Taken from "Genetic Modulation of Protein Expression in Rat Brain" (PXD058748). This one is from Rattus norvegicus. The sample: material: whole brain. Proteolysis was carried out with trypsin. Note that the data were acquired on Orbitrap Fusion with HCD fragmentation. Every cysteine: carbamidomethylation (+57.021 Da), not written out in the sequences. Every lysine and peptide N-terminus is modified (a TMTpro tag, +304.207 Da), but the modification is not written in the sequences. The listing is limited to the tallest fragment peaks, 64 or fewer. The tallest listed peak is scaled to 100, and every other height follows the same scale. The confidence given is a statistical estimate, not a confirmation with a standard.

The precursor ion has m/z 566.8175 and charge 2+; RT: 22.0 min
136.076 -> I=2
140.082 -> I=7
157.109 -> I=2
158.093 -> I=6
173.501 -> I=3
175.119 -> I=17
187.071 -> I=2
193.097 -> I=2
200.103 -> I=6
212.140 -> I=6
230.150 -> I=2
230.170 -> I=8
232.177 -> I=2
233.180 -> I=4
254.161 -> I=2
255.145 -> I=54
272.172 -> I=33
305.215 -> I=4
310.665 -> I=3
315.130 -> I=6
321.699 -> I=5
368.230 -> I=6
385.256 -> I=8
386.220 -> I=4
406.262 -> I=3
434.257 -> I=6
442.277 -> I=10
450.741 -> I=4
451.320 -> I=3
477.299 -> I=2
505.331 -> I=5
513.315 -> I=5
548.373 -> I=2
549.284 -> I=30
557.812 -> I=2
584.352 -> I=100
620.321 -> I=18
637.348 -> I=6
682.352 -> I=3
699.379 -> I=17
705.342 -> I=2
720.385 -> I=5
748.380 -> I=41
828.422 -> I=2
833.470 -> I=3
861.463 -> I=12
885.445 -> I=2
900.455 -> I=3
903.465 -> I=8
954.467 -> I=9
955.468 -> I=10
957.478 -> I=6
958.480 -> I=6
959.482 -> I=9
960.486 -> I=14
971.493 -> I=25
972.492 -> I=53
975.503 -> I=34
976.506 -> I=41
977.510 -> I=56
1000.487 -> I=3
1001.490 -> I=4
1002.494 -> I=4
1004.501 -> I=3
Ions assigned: 175.119 is y1; 272.172 is y2; 385.256 is y3; 513.315 is y4; 584.352 is y5; 699.379 is y6; 434.257 is b1; 549.284 is b2; 620.321 is b3; 748.380 is b4; 861.463 is b5; 157.109 is y1-H2O; 158.093 is y1-NH3; 254.161 is y2-H2O; 255.145 is y2-NH3; 368.230 is y3-NH3; 682.352 is y6-NH3; 406.262 is a1; 720.385 is a4; 833.470 is a5; 557.812 is precursor-H2O 2+; 187.071 is int. DA; 200.103 is int. AQ; 315.130 is int. DAQ; 305.215 is tag ion
Sequence: EDAQLPR (confidence 99%)
Chemical formula: C42[13C]7H82N12[15N]2O16; Theoretical neutral mass: 1131.6209 Da